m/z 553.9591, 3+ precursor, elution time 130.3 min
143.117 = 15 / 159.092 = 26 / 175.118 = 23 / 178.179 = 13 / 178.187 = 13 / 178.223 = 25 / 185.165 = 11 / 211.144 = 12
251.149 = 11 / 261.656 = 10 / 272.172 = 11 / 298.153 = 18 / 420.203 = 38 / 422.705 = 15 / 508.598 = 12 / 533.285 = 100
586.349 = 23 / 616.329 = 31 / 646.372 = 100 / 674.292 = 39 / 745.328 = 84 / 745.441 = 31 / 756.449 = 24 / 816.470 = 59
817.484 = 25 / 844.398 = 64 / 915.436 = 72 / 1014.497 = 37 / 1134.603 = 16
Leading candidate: ERLC[Carbamidomethyl]DAVAVLLNMR
How sure: firm
Next best: none close
Protein's organism: Homo sapiens
Fragment matches: 175.118 y1; 420.203 y3; 422.705 b7 2+; 533.285 y4; 646.372 y5; 674.292 b5; 745.328 b6; 745.441 y6; 816.470 y7; 844.398 b7; 915.436 b8; 1014.497 b9

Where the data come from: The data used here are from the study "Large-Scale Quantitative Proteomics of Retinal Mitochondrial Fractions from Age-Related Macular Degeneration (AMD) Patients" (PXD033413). Source species: Homo sapiens. Recorded for this sample: material: retinal pigment epithelium, organelle-enriched fraction; clinical group: no AMD (Minnesota Grading System stage 1). Peptides were produced with trypsin as the protease. The mass spectrometer used for acquisition was Orbitrap Fusion Lumos.